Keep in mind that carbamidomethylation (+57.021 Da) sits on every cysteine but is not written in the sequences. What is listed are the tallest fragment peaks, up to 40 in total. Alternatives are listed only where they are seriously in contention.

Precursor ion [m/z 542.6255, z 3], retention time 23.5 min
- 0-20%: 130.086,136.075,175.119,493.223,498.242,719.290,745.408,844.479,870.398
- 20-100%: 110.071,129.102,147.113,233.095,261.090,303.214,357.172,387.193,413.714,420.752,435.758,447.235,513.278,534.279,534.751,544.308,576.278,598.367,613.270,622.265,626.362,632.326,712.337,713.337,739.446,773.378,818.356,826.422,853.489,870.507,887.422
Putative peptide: RVAEGIINPEEDKR
Conf.: 90%
Modified residues: none
Monoisotopic mass: 1624.8533 Da
Matched intensity: 32%
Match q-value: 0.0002
Neutral mass: 1624.855 Da
Stretches of unproven order: R1-G5, P9-D12
Peak identities:
626.362  b6
773.378  y6
739.446  b7
387.193  y6++
513.278  b5
303.214  y2
598.367  a6
887.422  y7
853.489  b8
870.398  y7-NH3
175.119  y1

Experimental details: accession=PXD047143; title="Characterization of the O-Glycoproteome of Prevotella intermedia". Source organism: Prevotella intermedia ATCC 25611 = DSM 20706. Protease for the digest: trypsin. The instrument was Orbitrap Fusion Lumos.